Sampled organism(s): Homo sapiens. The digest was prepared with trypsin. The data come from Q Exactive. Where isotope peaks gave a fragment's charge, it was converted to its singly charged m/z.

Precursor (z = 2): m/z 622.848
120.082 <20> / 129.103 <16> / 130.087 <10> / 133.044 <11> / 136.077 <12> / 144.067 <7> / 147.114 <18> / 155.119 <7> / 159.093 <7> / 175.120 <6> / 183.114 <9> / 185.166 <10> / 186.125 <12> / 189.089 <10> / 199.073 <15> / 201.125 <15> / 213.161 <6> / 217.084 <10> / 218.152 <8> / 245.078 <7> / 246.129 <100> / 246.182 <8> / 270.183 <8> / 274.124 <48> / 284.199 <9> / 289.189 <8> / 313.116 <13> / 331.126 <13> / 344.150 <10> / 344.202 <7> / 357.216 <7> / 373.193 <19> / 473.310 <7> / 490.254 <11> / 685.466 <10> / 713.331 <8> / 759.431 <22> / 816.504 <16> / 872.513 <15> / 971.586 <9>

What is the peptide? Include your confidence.
C(cam)LVLGLVDEVK
Conf.: confident, 99%

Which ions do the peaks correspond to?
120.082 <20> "?" / 129.103 <16> "y1-H2O" / 130.087 <10> "y1-NH3" / 133.044 <11> "a1" / 136.077 <12> "?" / 144.067 <7> "?" / 147.114 <18> "y1" / 155.119 <7> "?" / 159.093 <7> "?" / 175.120 <6> "?" / 183.114 <9> "?" / 185.166 <10> "internal LV-CO" / 186.125 <12> "?" / 189.089 <10> "?" / 199.073 <15> "?" / 201.125 <15> "?" / 213.161 <6> "internal LV" / 217.084 <10> "internal DE-CO" / 218.152 <8> "?" / 245.078 <7> "internal DE" / 246.129 <100> "a2" / 246.182 <8> "y2" / 270.183 <8> "internal VLG" / 274.124 <48> "b2" / 284.199 <9> "internal LGL" / 289.189 <8> "?" / 313.116 <13> "?" / 331.126 <13> "?" / 344.150 <10> "internal VDE" / 344.202 <7> "?" / 357.216 <7> "y3-H2O" / 373.193 <19> "b3" / 473.310 <7> "?" / 490.254 <11> "y4" / 685.466 <10> "?" / 713.331 <8> "?" / 759.431 <22> "y7" / 816.504 <16> "?" / 872.513 <15> "y8" / 971.586 <9> "y9"

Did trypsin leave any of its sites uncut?
None present.

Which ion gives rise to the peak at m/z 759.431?
The ion observed at m/z 759.431 is y7. It represents the last 7 residues (GLVDEVK), charge 1+.

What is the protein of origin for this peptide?
Nesprin-2 (SYNE2, Q8WXH0), residues 489 to 499.

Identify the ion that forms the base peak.
mz=246.129; ion=a2; description=the first 2 residues (CL), charge 1+, minus CO